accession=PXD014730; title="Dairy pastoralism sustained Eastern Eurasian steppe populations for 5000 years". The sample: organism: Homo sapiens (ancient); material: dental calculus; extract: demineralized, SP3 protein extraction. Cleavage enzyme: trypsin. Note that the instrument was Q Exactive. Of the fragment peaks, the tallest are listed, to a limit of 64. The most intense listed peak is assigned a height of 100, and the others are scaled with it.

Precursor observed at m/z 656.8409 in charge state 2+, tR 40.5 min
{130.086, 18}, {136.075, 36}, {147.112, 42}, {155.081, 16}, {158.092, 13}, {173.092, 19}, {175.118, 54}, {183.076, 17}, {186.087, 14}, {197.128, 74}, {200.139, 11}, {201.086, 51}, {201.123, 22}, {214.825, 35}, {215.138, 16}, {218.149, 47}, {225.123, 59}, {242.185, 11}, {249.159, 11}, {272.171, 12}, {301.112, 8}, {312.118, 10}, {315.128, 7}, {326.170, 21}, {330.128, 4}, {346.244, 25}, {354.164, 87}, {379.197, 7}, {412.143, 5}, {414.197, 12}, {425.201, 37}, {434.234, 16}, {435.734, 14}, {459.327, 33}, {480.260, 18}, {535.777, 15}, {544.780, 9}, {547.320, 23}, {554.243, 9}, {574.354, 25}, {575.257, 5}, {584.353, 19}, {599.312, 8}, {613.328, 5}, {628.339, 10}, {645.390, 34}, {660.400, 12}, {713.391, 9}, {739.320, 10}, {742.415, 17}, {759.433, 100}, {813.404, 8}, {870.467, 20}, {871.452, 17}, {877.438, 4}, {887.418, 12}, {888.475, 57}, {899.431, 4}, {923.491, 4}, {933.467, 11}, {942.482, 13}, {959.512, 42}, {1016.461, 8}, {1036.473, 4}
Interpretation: [-17.0265]-QLEAENADLKAK (0.99)
Modifications: cyclisation to pyroglutamate on the N-terminus; Molecular formula: C56H93N15O21; Theoretical neutral mass: 1311.6670 Da; Explained intensity: 73%; Bonds covered: 10 of 11; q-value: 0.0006
Peaks accounted for:
y1 +K: 147.112
y2 +A: 218.149
y3 +K: 346.244
y4 +L: 459.327
y5 +D: 574.354
y6 +A: 645.390
y7 +N: 759.433
y8 +E: 888.475
y9 +A: 959.512
y9++: 480.260
y10++ +E: 544.780
b2 +[-17.0265]-QL: 225.123
b3 +E: 354.164
b4 +A: 425.201
b5 +E: 554.243
b7 +NA: 739.320
y1-NH3: 130.086
y2-H2O: 200.139
y2-NH3: 201.123
y8-H2O: 870.467
y8-NH3: 871.452
y8-H2O++: 435.734
y9-NH3: 942.482
y10-H2O++: 535.777
a2: 197.128
a3: 326.170
internal NA-CO: 158.092
internal EA-CO: 173.092
internal EA-H2O: 183.076
internal NA: 186.087
internal EA: 201.086
internal LK: 242.185
internal NAD: 301.112
internal EAE-H2O: 312.118
internal AEN: 315.128
internal EAE: 330.128
internal NADL: 414.197